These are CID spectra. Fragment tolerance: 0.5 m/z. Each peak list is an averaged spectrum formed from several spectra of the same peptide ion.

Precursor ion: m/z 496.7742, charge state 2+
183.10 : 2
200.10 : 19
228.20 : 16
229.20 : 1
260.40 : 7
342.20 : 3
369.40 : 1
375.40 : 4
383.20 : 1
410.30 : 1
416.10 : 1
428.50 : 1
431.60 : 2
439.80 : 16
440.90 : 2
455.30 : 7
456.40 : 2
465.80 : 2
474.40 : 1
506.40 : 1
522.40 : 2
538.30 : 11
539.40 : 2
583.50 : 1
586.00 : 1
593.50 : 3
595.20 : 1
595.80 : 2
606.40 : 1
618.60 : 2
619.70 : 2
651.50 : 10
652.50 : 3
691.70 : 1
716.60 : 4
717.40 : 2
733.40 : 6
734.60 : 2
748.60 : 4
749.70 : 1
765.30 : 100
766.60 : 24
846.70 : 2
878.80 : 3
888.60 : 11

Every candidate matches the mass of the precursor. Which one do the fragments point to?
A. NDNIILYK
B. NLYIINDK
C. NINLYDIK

Best fit: C
b and y ions matched in the spectrum: 3 for A, 6 for B and 14 for C.

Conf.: 0.99
What each peak is: a2 200.10 | b2 228.20 | y2 260.40 | b3 342.20 | y3 375.40 | y7^2+ 439.80 | b4 455.30 | b4 M+1 456.40 | y4 538.30 | y4 M+1 539.40 | b5 618.60 | y5 651.50 | y5 M+1 652.50 | b6 733.40 | b6 M+1 734.60 | y6-NH3 748.60 | y6-NH3 M+1 749.70 | y6 765.30 | y7 878.80